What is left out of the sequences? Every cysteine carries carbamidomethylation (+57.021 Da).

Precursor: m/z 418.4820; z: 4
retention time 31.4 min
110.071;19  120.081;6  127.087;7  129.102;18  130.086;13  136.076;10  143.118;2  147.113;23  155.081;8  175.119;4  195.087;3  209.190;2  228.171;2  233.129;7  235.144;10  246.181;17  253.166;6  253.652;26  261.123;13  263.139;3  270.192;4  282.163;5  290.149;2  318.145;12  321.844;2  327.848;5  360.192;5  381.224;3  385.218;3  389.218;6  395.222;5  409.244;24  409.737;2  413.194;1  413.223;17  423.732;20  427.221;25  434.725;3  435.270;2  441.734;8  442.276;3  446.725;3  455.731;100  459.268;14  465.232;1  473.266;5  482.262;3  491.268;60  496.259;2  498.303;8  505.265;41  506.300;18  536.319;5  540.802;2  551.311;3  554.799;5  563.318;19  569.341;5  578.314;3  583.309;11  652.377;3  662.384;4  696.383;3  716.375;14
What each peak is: 147.113 is y1 +K, 246.181 is y2 +V, 409.244 is y3 +Y, 506.300 is y4 +P, 253.652 is y4(2+), 563.318 is y5 +G, 282.163 is y5(2+), 662.384 is y6 +V, 270.192 is b2 +IR, 498.303 is b4 +ID, 569.341 is b5 +A, 716.375 is b6 +M[Oxidation], 427.221 is b7(2+) +H, 455.731 is b8(2+) +G, 505.265 is b9(2+) +V, 554.799 is b10(2+) +V, 583.309 is b11(2+) +G, 129.102 is y1-18, 130.086 is y1-17, 228.171 is y2-18, 253.166 is b2-17, 127.087 is b2-17(2+), 652.377 is b6-64, 446.725 is b8-18(2+), 496.259 is b9-18(2+), 155.081 is GP internal, 195.087 is HG internal, 233.129 is PY-28 internal, 235.144 is YV-28 internal, 261.123 is PY internal, 263.139 is YV internal, 318.145 is GPY internal, 360.192 is PYV internal, 385.218 is RID internal, 110.071 is immonium H, 136.076 is immonium Y
Candidates:
* IRIDAM[Oxidation]HGVVGPYVK, 0.99
Modifications: oxidation on M6
Formula: C75H123N21O20S
Theoretical neutral mass: 1669.8974 Da
Share of listed intensity explained: 72%
Bonds covered: 12 of 14
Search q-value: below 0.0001
Protein: Phosphoglucomutase-1 (PGM1, P36871)
Position in protein: 220-234
Neutral mass: 1669.899 Da
Residues whose order the peaks leave open: I1-R2, I3-D4

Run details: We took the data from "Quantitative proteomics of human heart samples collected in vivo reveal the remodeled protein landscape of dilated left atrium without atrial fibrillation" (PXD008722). Species sampled: Homo sapiens. Sample details: material: right atrium biopsy; clinical group: mitral valve regurgitation; fraction: 5. Cleavage enzyme: trypsin. Mass spectrometer Q Exactive, fragmentation HCD.